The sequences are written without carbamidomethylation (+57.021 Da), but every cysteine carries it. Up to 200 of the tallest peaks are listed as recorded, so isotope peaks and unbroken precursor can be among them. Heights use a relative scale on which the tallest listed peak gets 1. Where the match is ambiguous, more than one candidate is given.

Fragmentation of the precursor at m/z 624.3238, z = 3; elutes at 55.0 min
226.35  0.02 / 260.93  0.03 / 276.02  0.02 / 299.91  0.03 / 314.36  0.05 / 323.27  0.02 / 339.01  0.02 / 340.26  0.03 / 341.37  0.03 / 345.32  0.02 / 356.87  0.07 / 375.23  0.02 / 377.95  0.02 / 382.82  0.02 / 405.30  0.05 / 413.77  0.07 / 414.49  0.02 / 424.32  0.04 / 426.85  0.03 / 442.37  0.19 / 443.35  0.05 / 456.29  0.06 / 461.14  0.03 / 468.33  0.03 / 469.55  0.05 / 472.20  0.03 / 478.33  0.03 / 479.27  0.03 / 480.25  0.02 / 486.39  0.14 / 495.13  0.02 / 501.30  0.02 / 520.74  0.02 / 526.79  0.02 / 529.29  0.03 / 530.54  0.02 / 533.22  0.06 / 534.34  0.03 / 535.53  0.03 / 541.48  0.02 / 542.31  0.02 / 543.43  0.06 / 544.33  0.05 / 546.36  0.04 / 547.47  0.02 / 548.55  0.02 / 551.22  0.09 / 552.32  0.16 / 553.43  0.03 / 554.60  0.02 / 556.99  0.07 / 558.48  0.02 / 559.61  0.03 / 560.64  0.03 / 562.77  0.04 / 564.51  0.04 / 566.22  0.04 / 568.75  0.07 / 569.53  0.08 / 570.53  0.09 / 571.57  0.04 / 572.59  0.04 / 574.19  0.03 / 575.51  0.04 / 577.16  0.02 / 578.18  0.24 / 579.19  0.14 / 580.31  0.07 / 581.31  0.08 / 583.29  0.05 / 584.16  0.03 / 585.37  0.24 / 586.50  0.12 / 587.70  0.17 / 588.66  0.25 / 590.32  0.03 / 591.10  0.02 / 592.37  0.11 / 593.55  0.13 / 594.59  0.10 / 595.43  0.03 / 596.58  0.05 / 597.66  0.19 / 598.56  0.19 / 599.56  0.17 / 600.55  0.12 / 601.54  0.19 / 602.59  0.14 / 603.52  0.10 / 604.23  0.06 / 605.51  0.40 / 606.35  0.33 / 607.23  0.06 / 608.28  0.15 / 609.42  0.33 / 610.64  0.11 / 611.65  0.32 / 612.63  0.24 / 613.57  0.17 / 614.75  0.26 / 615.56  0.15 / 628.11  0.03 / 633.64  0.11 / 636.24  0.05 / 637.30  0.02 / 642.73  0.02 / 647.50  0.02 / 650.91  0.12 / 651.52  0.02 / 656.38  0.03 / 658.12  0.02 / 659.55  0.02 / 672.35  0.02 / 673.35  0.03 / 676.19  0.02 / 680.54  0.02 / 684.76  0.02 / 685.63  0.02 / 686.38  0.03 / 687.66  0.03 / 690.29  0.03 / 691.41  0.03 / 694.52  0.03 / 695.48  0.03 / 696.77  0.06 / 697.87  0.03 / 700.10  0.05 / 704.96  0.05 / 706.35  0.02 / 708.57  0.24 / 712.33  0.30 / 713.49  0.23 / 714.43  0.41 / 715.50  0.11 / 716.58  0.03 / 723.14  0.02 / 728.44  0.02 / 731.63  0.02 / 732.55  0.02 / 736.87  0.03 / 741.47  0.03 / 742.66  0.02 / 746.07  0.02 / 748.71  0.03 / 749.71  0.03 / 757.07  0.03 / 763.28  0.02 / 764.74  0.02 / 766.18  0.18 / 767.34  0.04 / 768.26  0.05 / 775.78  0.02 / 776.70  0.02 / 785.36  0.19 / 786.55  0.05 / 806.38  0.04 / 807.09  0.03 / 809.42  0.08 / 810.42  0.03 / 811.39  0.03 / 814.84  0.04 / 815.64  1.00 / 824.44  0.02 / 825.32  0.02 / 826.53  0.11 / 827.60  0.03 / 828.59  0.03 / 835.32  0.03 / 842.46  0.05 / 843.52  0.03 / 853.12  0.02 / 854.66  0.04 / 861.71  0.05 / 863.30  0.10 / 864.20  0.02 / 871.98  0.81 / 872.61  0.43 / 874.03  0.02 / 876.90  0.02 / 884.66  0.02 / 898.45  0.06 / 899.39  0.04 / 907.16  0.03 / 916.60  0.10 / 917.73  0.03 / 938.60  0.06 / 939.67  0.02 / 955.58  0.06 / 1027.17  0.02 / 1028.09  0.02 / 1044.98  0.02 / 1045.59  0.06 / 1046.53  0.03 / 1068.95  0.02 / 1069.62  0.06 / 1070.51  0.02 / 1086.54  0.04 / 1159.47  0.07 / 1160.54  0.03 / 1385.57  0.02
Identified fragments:
y14++: 815.64
y15++: 871.98
y6+: 712.33
y12++: 708.57
b7+: 785.36
y13++: 766.18
y4+: 486.39
y11++: 650.91
y7+: 826.53
b8+: 916.60
b10+: 1159.47
b9+: 1045.59
b4+: 456.29
y8+: 955.58
b7+ 13C: 786.55
y9+: 1086.54
b8+ 13C: 917.73
y7+ 13C: 827.60
b9+ 13C: 1046.53
b10+ 13C: 1160.54
b6+: 672.35
Possible identities:
#1 KIVDDTIMENPEPNKK [near certain]
Formula: C80H135N21O28S
Matched intensity: 24%
Bond coverage: 11 of 15
Measured neutral mass: 1869.950 Da
Order not shown by the fragments: P11-E12, P13-K16

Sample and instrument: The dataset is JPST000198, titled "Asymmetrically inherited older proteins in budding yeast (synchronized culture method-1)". Source organism: Saccharomyces cerevisiae. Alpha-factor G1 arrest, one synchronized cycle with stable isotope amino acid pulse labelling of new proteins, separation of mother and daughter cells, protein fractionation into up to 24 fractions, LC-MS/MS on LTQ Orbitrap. The sample: material: mother cells; treatment: alpha-factor synchronization; time: one cell cycle after G1 release; fraction: fraction 6. The protease here was trypsin. MS used: LTQ Orbitrap. Expect fragment mass errors of up to 0.5 m/z.